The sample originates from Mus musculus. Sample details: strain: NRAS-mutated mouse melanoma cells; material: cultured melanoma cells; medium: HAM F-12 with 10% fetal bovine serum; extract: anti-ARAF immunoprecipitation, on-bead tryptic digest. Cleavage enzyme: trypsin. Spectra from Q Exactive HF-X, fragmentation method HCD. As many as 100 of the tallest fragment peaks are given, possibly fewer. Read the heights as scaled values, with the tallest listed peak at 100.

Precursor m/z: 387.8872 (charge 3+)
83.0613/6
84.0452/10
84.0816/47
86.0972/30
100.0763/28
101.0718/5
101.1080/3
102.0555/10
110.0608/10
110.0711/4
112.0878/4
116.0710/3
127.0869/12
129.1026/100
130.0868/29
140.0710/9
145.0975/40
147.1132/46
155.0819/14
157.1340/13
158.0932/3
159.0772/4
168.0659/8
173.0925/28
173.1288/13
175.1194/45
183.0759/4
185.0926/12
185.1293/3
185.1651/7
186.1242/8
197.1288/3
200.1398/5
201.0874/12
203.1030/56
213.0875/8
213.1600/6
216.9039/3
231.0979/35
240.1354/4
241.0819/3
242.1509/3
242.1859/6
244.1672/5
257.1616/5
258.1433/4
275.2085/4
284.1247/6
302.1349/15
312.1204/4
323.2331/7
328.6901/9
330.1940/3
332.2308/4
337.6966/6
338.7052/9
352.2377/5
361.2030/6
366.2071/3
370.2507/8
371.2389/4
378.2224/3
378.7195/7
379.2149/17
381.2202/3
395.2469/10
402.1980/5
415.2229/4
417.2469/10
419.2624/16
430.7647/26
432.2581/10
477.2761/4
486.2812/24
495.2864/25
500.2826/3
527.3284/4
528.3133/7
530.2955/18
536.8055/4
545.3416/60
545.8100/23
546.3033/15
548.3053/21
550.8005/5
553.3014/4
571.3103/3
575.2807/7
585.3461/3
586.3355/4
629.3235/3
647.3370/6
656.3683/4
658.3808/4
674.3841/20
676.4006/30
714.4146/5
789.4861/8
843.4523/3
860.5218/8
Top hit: ATEAIKESGKK (confidence 0.99)
Error: -0.3 ppm | Matched intensity: 50% | Backbone bonds with an ion: 10 of 10 | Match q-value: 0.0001 | Stretches of unproven order: none
Ion assignments:
- 129.1026: y1-H2O
- 84.0816: K-NH3 immonium
- 147.1132: y1
- 145.0975: a2
- 676.4006: y6
- 86.0972: L/I immonium
- 130.0868: y1-NH3
- 173.0925: b2
- 430.7647: y8^2
- 495.2864: y9^2
- 486.2812: y9-H2O^2
- 545.8100: y10^2
- 548.3053: y5
- 530.2955: y5-H2O
- 419.2624: y4
- 302.1349: b3
- 155.0819: b2-H2O
- 102.0555: E immonium
- 395.2469: y7^2
- 84.0452: E-H2O immonium
- 338.7052: y6^2
- 860.5218: y8
- 789.4861: y7
- 284.1247: b3-H2O
- 402.1980: internal KESG
- 275.2085: y2
- 536.8055: y10-H2O^2
- 415.2229: internal TEAI
- 332.2308: y3
- 101.1080: K immonium
- 330.1940: y6-NH3^2